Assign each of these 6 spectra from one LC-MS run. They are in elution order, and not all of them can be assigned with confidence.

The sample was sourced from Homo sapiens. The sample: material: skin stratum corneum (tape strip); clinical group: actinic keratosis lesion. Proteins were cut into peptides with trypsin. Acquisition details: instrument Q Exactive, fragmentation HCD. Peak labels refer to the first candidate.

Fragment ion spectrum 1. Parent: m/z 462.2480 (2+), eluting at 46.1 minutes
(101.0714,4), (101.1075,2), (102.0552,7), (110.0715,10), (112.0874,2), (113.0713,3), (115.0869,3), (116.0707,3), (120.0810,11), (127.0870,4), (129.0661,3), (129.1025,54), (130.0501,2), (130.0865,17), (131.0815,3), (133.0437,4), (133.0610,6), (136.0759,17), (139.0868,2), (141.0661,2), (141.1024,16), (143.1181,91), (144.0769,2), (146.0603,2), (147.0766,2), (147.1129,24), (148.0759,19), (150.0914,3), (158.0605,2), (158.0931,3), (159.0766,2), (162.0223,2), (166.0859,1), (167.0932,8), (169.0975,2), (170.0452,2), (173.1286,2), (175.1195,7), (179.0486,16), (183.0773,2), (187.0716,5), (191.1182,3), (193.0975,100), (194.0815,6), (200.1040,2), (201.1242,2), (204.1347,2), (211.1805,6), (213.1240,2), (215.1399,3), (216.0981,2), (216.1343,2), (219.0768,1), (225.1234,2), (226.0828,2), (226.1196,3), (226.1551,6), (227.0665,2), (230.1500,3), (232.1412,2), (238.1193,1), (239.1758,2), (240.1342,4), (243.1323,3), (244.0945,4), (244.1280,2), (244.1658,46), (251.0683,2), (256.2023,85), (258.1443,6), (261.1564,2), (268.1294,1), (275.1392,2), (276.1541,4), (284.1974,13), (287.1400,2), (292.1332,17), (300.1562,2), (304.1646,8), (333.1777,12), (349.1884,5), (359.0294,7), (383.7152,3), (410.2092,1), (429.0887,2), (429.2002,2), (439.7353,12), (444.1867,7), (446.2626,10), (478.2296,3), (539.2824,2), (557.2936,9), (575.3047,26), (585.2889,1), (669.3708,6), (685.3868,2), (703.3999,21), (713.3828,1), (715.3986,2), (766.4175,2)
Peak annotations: 101.1075 [Imm-K], 102.0552 [Imm-E], 129.1025 [y1-H2O], 130.0865 [y1-NH3], 136.0759 [Imm-Y], 147.1129 [y1], 193.0975 [a1], 258.1443 [y2-H2O], 276.1541 [y2], 300.1562 [ELG internal], 333.1777 [y3], 349.1884 [b2], 429.2002 [ELGE internal], 446.2626 [y4], 478.2296 [b3], 557.2936 [y5-H2O], 575.3047 [y5], 685.3868 [y6-H2O], 703.3999 [y6]
Interpretation: (cam)-YKELGEK
Confidence: good, 90%
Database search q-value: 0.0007

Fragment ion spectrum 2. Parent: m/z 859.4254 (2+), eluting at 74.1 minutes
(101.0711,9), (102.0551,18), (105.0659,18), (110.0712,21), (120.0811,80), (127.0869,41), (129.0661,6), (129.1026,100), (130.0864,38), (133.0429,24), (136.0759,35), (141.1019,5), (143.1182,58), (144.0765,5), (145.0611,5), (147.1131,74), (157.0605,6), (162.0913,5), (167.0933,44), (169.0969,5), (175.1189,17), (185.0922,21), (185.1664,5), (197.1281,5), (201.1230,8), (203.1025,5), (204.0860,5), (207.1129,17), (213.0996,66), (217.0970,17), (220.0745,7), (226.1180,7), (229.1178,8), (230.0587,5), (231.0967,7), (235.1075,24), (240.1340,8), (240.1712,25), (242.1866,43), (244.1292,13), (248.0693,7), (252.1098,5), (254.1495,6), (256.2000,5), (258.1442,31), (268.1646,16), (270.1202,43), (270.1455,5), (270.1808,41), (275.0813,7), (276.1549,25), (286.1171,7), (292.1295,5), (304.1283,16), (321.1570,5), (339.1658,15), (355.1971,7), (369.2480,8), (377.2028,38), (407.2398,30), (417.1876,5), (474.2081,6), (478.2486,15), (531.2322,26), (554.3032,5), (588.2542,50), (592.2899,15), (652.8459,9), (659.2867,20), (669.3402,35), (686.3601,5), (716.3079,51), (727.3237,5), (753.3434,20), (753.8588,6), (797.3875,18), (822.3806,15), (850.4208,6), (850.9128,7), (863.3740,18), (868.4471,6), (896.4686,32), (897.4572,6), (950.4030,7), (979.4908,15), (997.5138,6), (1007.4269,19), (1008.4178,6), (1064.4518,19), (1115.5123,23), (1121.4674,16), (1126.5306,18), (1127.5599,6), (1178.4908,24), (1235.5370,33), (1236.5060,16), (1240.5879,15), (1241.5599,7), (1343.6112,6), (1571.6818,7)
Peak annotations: 101.0711 [Imm-Q], 102.0551 [Imm-E], 110.0712 [Imm-H], 120.0811 [Imm-F], 129.1026 [y1-H2O], 130.0864 [y1-NH3], 147.1131 [y1], 185.1664 [a2], 258.1442 [y2-H2O], 276.1549 [y2], 377.2028 [y3], 407.2398 [b3], 478.2486 [y4], 554.3032 [b4], 592.2899 [y5], 669.3402 [b5], 753.3434 [y12 2+], 797.3875 [b6], 822.3806 [y7], 850.4208 [prec-H2O 2+], 850.9128 [prec-NH3 2+], 896.4686 [b7], 979.4908 [b8-H2O], 997.5138 [b8], 1126.5306 [b9], 1240.5879 [b10]
Interpretation: VLH(cam)FDQVTENTTEK
Confidence: tentative, 60%
Other possibilities: (cam)-VLHFDQVTENTTEK (speculative, 5%)

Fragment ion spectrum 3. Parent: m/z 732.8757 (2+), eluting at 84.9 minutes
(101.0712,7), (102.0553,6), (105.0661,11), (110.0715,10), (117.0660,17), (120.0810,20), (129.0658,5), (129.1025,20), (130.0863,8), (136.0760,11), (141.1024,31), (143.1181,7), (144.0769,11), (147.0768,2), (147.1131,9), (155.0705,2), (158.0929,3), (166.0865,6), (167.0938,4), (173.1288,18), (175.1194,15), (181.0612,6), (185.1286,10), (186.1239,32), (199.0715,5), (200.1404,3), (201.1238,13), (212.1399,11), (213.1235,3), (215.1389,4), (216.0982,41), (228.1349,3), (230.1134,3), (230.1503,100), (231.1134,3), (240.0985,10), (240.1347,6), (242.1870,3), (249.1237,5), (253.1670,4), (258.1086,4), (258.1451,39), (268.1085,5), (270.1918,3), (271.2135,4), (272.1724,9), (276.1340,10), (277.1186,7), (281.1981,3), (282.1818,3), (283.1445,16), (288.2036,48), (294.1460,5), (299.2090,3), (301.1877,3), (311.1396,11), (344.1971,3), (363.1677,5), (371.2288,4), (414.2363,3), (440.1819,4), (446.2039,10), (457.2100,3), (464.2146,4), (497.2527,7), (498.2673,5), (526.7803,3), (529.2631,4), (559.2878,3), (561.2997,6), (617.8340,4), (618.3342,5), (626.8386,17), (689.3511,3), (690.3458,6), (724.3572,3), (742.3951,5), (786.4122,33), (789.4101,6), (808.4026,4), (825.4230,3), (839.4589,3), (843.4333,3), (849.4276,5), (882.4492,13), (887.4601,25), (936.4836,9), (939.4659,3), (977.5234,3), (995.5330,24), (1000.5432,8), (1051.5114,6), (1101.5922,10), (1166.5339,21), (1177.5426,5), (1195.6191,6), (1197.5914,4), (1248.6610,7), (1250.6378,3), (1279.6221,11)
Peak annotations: 102.0553 [Imm-E], 120.0810 [Imm-F], 158.0929 [y1-NH3], 175.1194 [y1], 186.1239 [b1], 270.1918 [y2-H2O], 271.2135 [a2], 281.1981 [b2-H2O], 282.1818 [b2-NH3], 288.2036 [y2], 299.2090 [b2], 414.2363 [b3], 529.2631 [b4], 561.2997 [y5], 690.3458 [y6], 724.3572 [prec-NH3 2+], 789.4101 [y7], 936.4836 [y8], 1051.5114 [y9], 1166.5339 [y10], 1177.5426 [b10], 1279.6221 [y11]
Interpretation: (cam)-KLDDFVETGDIR
Confidence: fair, 70%
Other possibilities: K(cam)LDDFVETGDIR (speculative, 15%)

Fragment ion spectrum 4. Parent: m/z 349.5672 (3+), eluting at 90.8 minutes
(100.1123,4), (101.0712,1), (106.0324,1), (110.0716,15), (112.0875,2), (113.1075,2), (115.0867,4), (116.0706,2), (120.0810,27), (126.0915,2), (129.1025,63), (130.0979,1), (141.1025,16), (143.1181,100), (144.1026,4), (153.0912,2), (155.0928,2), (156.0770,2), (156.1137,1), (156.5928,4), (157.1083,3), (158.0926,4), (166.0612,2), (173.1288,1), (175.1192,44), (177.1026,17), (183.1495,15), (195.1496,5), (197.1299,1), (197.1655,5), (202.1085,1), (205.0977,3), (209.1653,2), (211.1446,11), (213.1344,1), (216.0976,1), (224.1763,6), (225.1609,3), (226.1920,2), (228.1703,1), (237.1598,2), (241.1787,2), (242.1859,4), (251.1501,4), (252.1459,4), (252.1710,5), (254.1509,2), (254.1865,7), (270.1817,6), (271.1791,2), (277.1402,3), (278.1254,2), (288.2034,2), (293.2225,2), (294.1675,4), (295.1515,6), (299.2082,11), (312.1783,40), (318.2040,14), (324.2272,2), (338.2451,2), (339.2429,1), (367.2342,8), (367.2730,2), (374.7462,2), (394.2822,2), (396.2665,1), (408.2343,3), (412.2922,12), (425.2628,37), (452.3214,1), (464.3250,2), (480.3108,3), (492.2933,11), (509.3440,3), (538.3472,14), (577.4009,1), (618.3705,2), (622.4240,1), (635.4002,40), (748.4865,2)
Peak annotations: 110.0716 [Imm-H], 112.0875 [Imm-R-NH3], 141.1025 [b2-H2O 2+], 143.1181 [a1], 156.5928 [y2 2+], 157.1083 [y1-H2O], 158.0926 [y1-NH3], 175.1192 [y1], 183.1495 [IP-CO internal], 211.1446 [IP internal], 213.1344 [y3 2+], 242.1859 [KI internal], 251.1501 [IH internal], 294.1675 [y2-H2O], 295.1515 [y2-NH3], 299.2082 [b2], 312.1783 [y2], 318.2040 [y5 2+], 324.2272 [IPL internal], 374.7462 [y6 2+], 394.2822 [b3-H2O], 408.2343 [y3-NH3], 412.2922 [b3], 425.2628 [y3], 452.3214 [KIPL internal], 509.3440 [b4], 538.3472 [y4], 618.3705 [y5-NH3], 622.4240 [b5], 635.4002 [y5], 748.4865 [y6]
Interpretation: (cam)-LKIPLIHR
Confidence: fair, 70%

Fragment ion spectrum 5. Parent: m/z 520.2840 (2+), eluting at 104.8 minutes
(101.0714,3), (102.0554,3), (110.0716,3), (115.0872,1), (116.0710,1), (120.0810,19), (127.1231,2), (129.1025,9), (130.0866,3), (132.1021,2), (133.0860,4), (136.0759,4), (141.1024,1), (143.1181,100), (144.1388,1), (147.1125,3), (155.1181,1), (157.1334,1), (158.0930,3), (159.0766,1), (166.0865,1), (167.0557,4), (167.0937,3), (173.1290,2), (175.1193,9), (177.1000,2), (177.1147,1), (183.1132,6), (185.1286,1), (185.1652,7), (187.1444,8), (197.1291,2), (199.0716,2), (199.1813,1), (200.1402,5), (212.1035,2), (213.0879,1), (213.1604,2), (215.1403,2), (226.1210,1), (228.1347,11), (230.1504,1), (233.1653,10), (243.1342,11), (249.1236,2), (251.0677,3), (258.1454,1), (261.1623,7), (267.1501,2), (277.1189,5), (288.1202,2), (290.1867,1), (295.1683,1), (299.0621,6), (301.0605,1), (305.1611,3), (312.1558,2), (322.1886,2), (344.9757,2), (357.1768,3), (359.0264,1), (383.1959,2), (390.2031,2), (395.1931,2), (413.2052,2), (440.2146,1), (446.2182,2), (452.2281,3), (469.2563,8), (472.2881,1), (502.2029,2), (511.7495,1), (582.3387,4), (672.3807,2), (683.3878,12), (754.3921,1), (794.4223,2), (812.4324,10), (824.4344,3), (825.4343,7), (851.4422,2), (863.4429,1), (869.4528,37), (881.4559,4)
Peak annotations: 102.0554 [Imm-E], 120.0810 [Imm-F], 143.1181 [a1], 158.0930 [y1-NH3], 175.1193 [y1], 187.1444 [TI-CO internal], 197.1291 [TI-H2O internal], 200.1402 [a2], 215.1403 [TI internal], 228.1347 [b2], 233.1653 [IF-CO internal], 261.1623 [IF internal], 288.1202 [GET internal], 305.1611 [y2-NH3], 322.1886 [y2], 357.1768 [b3], 440.2146 [b4-H2O], 452.2281 [y3-NH3], 469.2563 [y3], 582.3387 [y4], 683.3878 [y5], 794.4223 [y6-H2O], 812.4324 [y6], 851.4422 [y7-H2O], 869.4528 [y7]
Interpretation: (cam)-IGETIFFR
Confidence: good, 85%
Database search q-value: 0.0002

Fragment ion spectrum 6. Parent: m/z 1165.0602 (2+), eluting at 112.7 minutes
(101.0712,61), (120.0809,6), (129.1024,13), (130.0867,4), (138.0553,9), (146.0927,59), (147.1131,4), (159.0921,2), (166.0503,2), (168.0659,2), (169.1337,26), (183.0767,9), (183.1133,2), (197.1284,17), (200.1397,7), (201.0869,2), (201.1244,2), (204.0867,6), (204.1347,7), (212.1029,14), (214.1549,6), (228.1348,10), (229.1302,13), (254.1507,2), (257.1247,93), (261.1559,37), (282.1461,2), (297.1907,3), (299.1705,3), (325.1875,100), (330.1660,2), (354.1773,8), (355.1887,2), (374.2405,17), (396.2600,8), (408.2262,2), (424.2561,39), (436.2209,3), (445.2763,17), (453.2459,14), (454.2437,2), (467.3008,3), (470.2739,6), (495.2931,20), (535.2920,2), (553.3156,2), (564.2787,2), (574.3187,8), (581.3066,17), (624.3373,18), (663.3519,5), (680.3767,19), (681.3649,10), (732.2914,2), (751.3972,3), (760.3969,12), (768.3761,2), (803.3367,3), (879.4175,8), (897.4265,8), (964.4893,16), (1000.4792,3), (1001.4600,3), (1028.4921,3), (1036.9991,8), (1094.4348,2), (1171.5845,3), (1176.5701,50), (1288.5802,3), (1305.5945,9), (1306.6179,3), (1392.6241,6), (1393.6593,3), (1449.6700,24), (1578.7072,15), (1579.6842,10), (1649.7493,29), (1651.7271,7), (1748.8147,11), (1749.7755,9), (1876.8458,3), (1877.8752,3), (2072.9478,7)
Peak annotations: 101.0712 [a1], 120.0809 [Imm-F], 129.1024 [y1-H2O], 130.0867 [y1-NH3], 147.1131 [y1], 159.0921 [Imm-W], 169.1337 [PV-CO internal], 183.0767 [AE-H2O internal], 197.1284 [PV internal], 200.1397 [VQ-CO internal], 201.0869 [AE internal], 204.1347 [y2], 228.1348 [VQ internal], 229.1302 [a2], 257.1247 [b2], 261.1559 [y3], 299.1705 [QVA internal], 325.1875 [QPV internal], 354.1773 [b3], 374.2405 [y4], 424.2561 [PVQV internal], 436.2209 [b4-NH3], 445.2763 [y5], 453.2459 [b4], 495.2931 [PVQVA internal], 564.2787 [b5-NH3], 574.3187 [y6], 581.3066 [b5], 624.3373 [PVQVAE internal], 663.3519 [b6-NH3], 680.3767 [b6], 760.3969 [y7], 964.4893 [y9], 1028.4921 [y20-NH3 2+], 1036.9991 [y20 2+], 1176.5701 [y11], 1288.5802 [y12-NH3], 1449.6700 [y14], 1578.7072 [y15], 1649.7493 [y16], 1748.8147 [y17]
Interpretation: (cam)-AQPVQVAEGSEPDGFWEALGGK
Confidence: tentative, 60%